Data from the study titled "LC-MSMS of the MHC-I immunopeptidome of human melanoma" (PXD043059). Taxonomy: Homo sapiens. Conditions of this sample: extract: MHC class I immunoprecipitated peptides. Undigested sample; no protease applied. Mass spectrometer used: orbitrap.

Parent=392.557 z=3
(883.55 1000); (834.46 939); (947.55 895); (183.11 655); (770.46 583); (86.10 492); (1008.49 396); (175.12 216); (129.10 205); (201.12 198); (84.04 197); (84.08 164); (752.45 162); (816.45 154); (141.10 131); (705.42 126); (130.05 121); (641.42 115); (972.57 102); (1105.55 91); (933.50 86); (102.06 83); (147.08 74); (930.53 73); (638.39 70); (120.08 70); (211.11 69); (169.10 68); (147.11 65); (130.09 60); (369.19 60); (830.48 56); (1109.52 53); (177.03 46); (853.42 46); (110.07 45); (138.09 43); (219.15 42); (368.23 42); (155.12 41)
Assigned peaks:
175.12: y1 +R
705.42: y5
834.46: y6 +E
947.55: y7 +I
641.42: y5-64
770.46: y6-64
816.45: y6-18
883.55: y7-64
930.53: y7-17
211.11: b2-18
102.06: a1
201.12: a2
84.04: immonium E-18
84.08: immonium K-17
86.10: immonium L/I
Interpretation: EVIEM[Oxidation]VRKR
Conf.: 95%
Taxon: Homo sapiens | Order not shown by the fragments: E1-V2, M5-K8